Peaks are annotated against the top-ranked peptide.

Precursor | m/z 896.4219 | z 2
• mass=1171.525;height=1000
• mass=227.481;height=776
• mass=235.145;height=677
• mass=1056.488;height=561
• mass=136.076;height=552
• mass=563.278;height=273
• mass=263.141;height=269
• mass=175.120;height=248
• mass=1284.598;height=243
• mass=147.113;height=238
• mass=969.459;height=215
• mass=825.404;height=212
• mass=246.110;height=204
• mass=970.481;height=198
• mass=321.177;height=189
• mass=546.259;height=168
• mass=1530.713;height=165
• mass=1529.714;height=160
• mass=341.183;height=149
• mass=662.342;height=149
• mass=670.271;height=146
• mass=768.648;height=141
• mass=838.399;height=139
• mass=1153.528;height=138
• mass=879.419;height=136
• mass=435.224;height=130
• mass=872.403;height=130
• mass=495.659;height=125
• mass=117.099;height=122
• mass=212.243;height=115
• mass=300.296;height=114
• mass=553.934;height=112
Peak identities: y(1) 147.113 | y(3) 321.177 | y(4) 435.224 | y(5) 563.278 | y(6) 662.342 | y(7) 825.404 | y(9) 969.459 | y(10) 1056.488 | y(11) 1171.525 | y(12) 1284.598 | y(15) 1529.714 | b(2) 263.141 | y(5)-17 546.259 | y(11)-18 1153.528 | a(2) 235.145 | internal SGT 246.110 | Y immonium 136.076 | y(15) iso1 1530.713
Peptide candidates: {"VYSGTLDSGSYVQNSSK": 0.99}
Mods: none
Calculated monoisotopic mass: 1790.8323 Da
Error: -1.7 ppm
Matched intensity: 68%
Bonds covered: 11 of 16
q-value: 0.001
Stretches of unproven order: V1-Y2, S3-T5, G9-S10

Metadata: The peptides result from digestion with trypsin. Mass spectrometer Q Exactive HF, fragmentation HCD.